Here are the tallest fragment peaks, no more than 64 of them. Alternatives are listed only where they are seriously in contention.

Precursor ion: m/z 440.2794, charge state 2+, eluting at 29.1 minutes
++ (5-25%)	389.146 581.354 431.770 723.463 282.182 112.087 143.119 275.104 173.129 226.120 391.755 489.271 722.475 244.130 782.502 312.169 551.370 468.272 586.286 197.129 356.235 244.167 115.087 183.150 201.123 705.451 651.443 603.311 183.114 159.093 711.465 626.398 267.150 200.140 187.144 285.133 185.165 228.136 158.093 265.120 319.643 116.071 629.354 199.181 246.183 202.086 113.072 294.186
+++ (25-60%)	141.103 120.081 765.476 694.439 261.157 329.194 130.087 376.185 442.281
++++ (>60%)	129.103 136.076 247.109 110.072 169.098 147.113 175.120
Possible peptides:
1. PALLRPGR (prob. 0.95)
Chemical formula: C39H70N14O9
Monoisotopic mass: 878.5450 Da
Precursor error: -0.9 ppm
Explained intensity: 33%
Cleavages seen: 5 of 7
Residues the ladder does not order: L4-R5, P6-G7
Ion assignments:
y1 175.120
y3 329.194
y6 711.465
y6 2+ 356.235
y7 782.502
y7 2+ 391.755
b2 169.098
b3 282.182
b5 551.370
y1-NH3 158.093
y3-NH3 312.169
y4-NH3 468.272
y5-NH3 581.354
y6-NH3 694.439
y7-NH3 765.476
a2 141.103
parent-NH3 2+ 431.770
immonium R-NH3 112.087

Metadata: For digestion, trypsin was used. How were the ions fragmented? By HCD.